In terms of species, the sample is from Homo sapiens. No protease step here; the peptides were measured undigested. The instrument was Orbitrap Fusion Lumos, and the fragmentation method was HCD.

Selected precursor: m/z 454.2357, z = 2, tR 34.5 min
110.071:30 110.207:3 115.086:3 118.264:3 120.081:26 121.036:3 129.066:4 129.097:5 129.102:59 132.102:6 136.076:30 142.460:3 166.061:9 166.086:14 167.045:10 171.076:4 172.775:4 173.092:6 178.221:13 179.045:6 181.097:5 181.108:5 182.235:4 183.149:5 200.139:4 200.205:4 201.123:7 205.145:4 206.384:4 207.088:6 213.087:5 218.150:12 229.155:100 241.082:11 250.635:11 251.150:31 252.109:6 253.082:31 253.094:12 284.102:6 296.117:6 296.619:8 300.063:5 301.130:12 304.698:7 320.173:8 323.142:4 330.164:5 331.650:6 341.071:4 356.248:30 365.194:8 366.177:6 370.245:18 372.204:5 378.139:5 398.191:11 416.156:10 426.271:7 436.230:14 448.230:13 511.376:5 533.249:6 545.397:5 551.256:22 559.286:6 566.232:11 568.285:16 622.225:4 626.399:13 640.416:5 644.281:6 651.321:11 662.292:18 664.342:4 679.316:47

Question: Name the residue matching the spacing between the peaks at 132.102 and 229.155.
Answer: The match is proline (P): gap 97.053, residue mass 97.053.

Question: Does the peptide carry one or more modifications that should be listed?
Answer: No.

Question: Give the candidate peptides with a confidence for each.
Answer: LHNADQPL
Probability: 99%
Next best: n/a

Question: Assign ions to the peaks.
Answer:
y1 132.102
y2 229.155
b2 251.150
b3 365.194
b4 436.230
b5 551.256
b6 679.316
b5-H2O 533.249
b6-NH3 662.292
b6-NH3²⁺ 331.650
a6 651.321
immonium H 110.071

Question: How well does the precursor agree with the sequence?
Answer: A theoretical m/z of 454.2352 puts the error at +1.0 ppm.

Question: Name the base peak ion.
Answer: Peak at m/z 229.155, assigned y2: the last 2 residues (PL), charge 1+.

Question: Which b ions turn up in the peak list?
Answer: b2, b3, b4, b5 and b6.

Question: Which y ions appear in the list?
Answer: y1 and y2.